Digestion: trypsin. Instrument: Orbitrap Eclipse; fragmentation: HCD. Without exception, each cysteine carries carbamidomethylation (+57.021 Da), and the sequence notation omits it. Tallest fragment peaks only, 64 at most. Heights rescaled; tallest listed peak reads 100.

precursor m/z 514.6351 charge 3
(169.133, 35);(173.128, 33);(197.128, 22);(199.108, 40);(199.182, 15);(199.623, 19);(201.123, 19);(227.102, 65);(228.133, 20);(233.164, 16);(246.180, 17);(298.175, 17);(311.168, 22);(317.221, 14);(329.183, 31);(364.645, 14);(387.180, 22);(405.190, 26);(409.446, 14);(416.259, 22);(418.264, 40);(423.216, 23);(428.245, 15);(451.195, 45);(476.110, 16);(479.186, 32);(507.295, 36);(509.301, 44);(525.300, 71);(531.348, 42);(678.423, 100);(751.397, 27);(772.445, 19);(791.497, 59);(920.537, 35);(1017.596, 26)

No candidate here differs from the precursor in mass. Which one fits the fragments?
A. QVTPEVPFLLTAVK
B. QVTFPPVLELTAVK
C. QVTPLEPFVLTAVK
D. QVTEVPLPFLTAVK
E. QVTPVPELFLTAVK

Candidate E.

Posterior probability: 0.99
Assignments: y6 (678.423), b5 (525.300), int. PE (227.102), y7 (791.497), y9++ (509.301), y5 (531.348), int. TP (199.108), y4 (418.264), b5-H2O (507.295), int. PV-CO (169.133), y8 (920.537), b3 (329.183), b7 (751.397), y9 (1017.596), b3-H2O (311.168), int. PV (197.128), b2 (228.133), y4-NH3++ (201.123), y2 (246.180), int. VTP (298.175), y3 (317.221)